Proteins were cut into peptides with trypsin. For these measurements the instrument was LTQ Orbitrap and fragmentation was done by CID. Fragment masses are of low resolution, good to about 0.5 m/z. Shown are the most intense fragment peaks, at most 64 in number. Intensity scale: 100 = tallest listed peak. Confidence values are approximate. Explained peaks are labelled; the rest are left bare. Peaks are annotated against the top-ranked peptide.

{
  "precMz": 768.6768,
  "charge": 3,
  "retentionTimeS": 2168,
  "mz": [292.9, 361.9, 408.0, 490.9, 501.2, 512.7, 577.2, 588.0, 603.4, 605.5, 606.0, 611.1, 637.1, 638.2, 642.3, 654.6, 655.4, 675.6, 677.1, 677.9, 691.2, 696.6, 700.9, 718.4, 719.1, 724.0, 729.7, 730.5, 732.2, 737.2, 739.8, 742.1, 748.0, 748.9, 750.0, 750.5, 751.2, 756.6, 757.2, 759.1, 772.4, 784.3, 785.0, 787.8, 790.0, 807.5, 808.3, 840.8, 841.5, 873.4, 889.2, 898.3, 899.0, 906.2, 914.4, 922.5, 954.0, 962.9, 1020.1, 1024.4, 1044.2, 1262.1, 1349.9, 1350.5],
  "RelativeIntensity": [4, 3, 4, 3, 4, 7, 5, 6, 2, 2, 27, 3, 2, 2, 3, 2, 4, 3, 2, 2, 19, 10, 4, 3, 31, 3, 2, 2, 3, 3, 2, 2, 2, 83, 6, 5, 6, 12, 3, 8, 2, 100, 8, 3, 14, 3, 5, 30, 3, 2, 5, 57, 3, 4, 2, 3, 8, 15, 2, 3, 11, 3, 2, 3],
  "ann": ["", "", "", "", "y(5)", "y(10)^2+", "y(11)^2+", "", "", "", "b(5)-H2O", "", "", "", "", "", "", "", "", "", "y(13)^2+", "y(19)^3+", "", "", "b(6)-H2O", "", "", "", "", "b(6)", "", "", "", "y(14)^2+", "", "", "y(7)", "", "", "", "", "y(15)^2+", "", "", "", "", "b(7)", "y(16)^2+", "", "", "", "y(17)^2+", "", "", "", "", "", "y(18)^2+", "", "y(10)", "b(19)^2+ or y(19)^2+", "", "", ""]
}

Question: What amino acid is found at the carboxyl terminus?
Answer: Lysine (K)

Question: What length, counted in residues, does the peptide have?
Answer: 21 residues in total.

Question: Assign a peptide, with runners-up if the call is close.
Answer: ESYEDLADDLESGELHPADAK
Confidence: high

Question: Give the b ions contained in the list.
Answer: b6 and b7.

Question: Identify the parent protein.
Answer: Tyrosine--tRNA ligase (tyrS, Q9HN62, Halobacterium salinarum), residues 283 to 303.